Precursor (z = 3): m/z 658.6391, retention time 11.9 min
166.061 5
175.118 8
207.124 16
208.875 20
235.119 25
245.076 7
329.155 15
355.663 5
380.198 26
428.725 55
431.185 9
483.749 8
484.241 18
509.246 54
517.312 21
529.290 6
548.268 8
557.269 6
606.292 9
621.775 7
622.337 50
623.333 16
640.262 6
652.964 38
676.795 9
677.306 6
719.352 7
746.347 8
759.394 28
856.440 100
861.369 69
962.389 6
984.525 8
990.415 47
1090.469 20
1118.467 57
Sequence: GRN(deam)SATSADEQPHIGNYR
Chance of being right: 0.95
Modified residues: deamidation on N3
Formula: C80H124N28O31
Calculated monoisotopic mass: 1972.8987 Da
Cleavages seen: 9 of 17
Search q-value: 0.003
Source protein: Serine/threonine-protein kinase MARK2 (MARK2, Q7KZI7)
Residues: 37-54
Organism: Homo sapiens
Precursor neutral mass: 1972.895 Da
Stretches of unproven order: G1-N3, S4-A8, G15-Y17
Identified fragments:
856.440: y7
861.369: b9
1118.467: b11
428.725: y7^2
509.246: y4
622.337: y5
990.415: b10
652.964: precursor-NH3^3
759.394: y6
380.198: y6^2
235.119: internal PH
1090.469: a11
484.241: y8-NH3^2
207.124: internal PH-CO
329.155: b3
431.185: b9^2
676.795: b13^2
548.268: y9-H2O^2
746.347: b8
175.118: y1
245.076: internal DE
557.269: y9^2

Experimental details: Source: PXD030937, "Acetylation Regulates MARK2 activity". The sample originates from Homo sapiens. The sample: strain: 293A; material: immunopurified MARK2 gel band from transfected cells; genotype: MARK2-K82R (kinase inactive) overexpression. Peptides were generated by digestion with trypsin. Recorded with HCD fragmentation (instrument: Q Exactive HF).